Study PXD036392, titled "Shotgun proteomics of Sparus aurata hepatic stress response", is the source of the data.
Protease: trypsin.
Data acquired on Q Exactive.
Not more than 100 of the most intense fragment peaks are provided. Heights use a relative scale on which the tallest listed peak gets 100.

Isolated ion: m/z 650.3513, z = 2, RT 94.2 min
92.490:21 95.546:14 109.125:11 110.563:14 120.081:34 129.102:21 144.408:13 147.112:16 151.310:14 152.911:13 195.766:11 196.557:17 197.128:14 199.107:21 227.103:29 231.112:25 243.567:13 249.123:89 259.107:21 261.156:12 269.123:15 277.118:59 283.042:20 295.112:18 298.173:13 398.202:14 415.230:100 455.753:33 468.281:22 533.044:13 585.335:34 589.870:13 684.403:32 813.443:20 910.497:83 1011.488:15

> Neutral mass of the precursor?
1298.688 Da, where the mass equals 2 times (m/z − 1.00728).

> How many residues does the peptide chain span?
Residue count: 12.

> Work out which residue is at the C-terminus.
It is lysine (K).

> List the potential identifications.
EFIPEVGLPGNK [confident, 99%]

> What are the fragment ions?
147.112 = y1, 261.156 = y2, 415.230 = y4, 585.335 = y6, 684.403 = y7, 813.443 = y8, 910.497 = y9, 455.753 = y9++, 277.118 = b2, 129.102 = y1-H2O, 398.202 = y4-NH3, 259.107 = b2-H2O, 249.123 = a2, 199.107 = int(PE-CO), 227.103 = int(PE), 269.123 = int(PGN), 120.081 = imm F